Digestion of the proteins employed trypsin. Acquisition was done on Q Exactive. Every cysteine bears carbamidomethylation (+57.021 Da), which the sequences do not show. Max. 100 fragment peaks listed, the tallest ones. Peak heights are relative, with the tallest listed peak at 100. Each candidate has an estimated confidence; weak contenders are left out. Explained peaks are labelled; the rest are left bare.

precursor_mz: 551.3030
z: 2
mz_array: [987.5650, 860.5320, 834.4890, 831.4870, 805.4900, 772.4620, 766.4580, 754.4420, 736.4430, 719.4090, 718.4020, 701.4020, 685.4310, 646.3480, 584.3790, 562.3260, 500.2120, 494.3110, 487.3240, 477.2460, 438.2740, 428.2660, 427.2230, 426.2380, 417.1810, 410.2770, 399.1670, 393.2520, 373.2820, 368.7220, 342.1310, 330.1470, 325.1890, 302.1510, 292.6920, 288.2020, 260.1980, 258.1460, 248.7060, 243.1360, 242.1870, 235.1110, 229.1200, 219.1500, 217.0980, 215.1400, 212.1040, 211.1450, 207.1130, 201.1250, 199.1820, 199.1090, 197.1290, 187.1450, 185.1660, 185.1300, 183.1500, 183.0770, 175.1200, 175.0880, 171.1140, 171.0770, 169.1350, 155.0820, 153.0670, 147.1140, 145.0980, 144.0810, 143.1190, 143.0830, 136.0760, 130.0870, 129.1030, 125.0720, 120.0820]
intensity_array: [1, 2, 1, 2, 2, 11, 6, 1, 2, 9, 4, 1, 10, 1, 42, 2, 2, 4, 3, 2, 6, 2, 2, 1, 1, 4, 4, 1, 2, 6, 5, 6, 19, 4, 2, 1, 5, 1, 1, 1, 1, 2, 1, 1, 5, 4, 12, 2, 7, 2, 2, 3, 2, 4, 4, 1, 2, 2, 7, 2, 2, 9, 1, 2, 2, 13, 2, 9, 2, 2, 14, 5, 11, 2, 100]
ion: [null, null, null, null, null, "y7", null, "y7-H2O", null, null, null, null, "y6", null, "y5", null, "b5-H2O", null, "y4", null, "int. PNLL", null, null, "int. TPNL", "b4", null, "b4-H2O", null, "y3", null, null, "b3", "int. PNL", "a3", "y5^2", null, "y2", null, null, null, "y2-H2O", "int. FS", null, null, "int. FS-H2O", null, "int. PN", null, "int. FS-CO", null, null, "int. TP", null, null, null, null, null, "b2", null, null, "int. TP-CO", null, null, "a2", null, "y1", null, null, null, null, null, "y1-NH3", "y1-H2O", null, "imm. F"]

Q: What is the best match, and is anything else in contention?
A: (pyro)-QAFSTPNLLK [almost certain]

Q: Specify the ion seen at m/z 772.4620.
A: At m/z 772.4620: y7, corresponding to the last 7 residues (STPNLLK), charge 1+.

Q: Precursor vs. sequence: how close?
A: From the calculated m/z, 551.3006, an error of +4.4 ppm follows.

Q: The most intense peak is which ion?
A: The identity of the m/z 120.0820 peak is imm. F: the immonium ion of phenylalanine.